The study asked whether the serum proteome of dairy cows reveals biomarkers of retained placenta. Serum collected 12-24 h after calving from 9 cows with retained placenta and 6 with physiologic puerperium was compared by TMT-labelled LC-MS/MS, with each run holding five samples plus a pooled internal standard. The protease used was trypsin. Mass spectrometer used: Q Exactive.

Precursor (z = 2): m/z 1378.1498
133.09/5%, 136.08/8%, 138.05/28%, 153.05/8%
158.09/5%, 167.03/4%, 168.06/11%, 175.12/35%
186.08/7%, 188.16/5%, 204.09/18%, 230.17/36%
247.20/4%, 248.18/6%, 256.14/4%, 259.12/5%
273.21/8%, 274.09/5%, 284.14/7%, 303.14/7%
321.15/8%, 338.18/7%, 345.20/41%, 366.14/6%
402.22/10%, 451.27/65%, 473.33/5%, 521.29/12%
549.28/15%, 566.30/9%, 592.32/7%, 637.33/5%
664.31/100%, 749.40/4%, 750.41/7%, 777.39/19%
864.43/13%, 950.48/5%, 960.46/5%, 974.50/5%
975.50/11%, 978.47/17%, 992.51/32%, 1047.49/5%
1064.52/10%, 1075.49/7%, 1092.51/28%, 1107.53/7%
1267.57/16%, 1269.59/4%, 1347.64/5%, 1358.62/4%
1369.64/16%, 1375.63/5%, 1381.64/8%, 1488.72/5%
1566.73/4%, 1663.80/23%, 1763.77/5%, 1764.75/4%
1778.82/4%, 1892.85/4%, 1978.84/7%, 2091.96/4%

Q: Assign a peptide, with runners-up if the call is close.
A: (tmt)-DGFDISNNPWIC(cam)DQNLADLYR, 99%

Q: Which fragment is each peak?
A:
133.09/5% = none, 136.08/8% = Y immonium, 138.05/28% = none, 153.05/8% = none
158.09/5% = y1-NH3, 167.03/4% = none, 168.06/11% = none, 175.12/35% = y1
186.08/7% = none, 188.16/5% = none, 204.09/18% = none, 230.17/36% = intact tag
247.20/4% = none, 248.18/6% = none, 256.14/4% = internal-PW-CO, 259.12/5% = none
273.21/8% = none, 274.09/5% = none, 284.14/7% = internal-PW, 303.14/7% = none
321.15/8% = y2-NH3, 338.18/7% = y2, 345.20/41% = b1, 366.14/6% = none
402.22/10% = b2, 451.27/65% = y3, 473.33/5% = none, 521.29/12% = a3
549.28/15% = b3, 566.30/9% = y4, 592.32/7% = none, 637.33/5% = y5
664.31/100% = b4, 749.40/4% = a5, 750.41/7% = y6, 777.39/19% = b5
864.43/13% = b6, 950.48/5% = a7, 960.46/5% = b7-H2O, 974.50/5% = y8-H2O
975.50/11% = none, 978.47/17% = b7, 992.51/32% = y8, 1047.49/5% = none
1064.52/10% = a8, 1075.49/7% = b8-NH3, 1092.51/28% = b8, 1107.53/7% = y9
1267.57/16% = y10, 1269.59/4% = none, 1347.64/5% = a10, 1358.62/4% = b10-NH3
1369.64/16% = precursor-NH3^2+, 1375.63/5% = b10, 1381.64/8% = none, 1488.72/5% = b11
1566.73/4% = y12, 1663.80/23% = y13, 1763.77/5% = b13, 1764.75/4% = none
1778.82/4% = none, 1892.85/4% = none, 1978.84/7% = none, 2091.96/4% = y17

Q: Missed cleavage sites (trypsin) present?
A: There are none.

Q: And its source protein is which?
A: Leucine rich alpha-2-glycoprotein 1 (LRG1, A0AAA9TBW3), residues 304 to 324.

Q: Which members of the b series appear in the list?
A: b1, b2, b3, b4, b5, b6, b7, b8, b10, b11 and b13.

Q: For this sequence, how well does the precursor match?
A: m/z (calc) = 1378.1528; error = -2.2 ppm.